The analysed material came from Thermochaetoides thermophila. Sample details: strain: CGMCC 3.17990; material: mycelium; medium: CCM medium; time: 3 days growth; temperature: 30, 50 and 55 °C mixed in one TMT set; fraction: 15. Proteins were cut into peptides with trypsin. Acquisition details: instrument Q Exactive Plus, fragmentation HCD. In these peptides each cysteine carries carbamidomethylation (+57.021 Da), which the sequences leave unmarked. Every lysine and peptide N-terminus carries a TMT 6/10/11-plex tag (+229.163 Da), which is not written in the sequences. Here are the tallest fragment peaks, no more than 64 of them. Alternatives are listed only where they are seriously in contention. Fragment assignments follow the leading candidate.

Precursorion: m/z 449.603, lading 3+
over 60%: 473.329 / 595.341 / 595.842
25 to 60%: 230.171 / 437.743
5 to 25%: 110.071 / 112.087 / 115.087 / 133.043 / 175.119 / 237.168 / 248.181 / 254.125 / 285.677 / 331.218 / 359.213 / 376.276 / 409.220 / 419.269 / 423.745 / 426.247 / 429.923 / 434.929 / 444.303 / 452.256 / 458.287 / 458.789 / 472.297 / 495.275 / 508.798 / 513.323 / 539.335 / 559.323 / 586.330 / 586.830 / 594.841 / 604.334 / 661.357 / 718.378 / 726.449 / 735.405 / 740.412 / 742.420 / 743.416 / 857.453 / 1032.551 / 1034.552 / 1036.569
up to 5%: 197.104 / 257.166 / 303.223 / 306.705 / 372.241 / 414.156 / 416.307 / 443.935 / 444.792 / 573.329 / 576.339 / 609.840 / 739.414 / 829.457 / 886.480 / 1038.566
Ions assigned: R-NH3 immonium = 112.087, C(cam) immonium = 133.043, intact tag = 230.171, y(2)^2+ = 237.168, a(1) = 303.223, y(3)-NH3^2+ = 306.705, b(1) = 331.218, y(5)^2+ = 372.241, y(1) = 376.276, a(2) = 416.307, b(6)^2+ = 437.743, b(2) = 444.303, y(6)^2+ = 452.256, y(2) = 473.329, y(7)^2+ = 508.798, a(3) = 576.339, b(3) = 604.334, b(4) = 661.357, b(5) = 718.378, y(5)-NH3 = 726.449, b(6)-NH3 = 857.453, y(6)-NH3 = 886.480
Peptide candidates:
1) TLCGGRPK | 0.99
Modifications: only the fixed ones | Formula: C52[13C]8H105N15[15N]2O15S | Intensity explained: 38% | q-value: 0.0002